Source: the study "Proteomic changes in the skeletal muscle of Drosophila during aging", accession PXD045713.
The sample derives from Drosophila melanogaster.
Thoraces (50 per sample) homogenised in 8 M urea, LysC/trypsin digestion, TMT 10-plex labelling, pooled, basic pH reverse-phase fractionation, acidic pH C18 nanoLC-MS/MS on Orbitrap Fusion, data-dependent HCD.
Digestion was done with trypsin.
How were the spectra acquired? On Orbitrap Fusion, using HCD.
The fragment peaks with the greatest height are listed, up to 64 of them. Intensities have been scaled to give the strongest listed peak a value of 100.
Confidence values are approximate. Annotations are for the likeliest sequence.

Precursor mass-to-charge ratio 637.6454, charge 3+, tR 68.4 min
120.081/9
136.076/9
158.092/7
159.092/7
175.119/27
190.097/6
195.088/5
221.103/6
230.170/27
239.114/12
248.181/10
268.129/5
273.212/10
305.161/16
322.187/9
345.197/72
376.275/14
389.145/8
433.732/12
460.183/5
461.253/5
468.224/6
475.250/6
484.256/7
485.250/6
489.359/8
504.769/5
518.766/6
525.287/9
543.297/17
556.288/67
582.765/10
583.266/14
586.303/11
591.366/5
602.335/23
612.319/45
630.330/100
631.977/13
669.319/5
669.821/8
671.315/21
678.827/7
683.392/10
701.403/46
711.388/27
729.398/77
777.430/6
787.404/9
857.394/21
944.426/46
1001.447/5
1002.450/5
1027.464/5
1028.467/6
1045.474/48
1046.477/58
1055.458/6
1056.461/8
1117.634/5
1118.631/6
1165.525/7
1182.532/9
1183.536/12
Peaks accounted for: y1 +R = 175.119 | y2 +F = 322.187 | y3 +Y = 485.250 | y4 +A = 556.288 | y5 +D = 671.315 | y6 +W = 857.394 | y7 +S = 944.426 | y8 +T = 1045.474 | y9 +H = 1182.532 | b1 +(tmt)-D = 345.197 | b3 +PT = 543.297 | b4 +S = 630.330 | b5 +V = 729.398 | b6²⁺ +H = 433.732 | b7²⁺ +T = 484.256 | y1-NH3 = 158.092 | y2-NH3 = 305.161 | y3-NH3 = 468.224 | y8-H2O = 1027.464 | y9-H2O²⁺ = 582.765 | b3-H2O = 525.287 | b4-H2O = 612.319 | b5-H2O = 711.388 | b7-H2O²⁺ = 475.250 | b8-H2O²⁺ = 518.766 | b10-H2O²⁺ = 669.319 | a4 = 602.335 | a5 = 701.403 | precursor-NH3³⁺ = 631.977 | HT-H2O internal = 221.103 | HT internal = 239.114 | SWD internal = 389.145 | SWDA internal = 460.183 | Imm-F = 120.081 | Imm-Y = 136.076 | Imm-W = 159.092 | cleaved tag = 230.170 | y9-H2O²⁺ M+1 = 583.266 | y8-H2O M+1 = 1028.467 | y8 M+1 = 1046.477 | y9 M+1 = 1183.536
Proposed sequence: (tmt)-DPTSVHTSWDAYFR (confident)
Mods: a TMT 6/10/11-plex tag on the N-terminus; Chemical formula: C84[13C]4H124N21[15N]O26; Monoisotopic mass: 1909.9162 Da; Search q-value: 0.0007; Protein: 2-oxoglutarate dehydrogenase, mitochondrial (Ogdh1, A8JNU6); Organism: Drosophila melanogaster; Order not fixed by the main ion series: P2-T3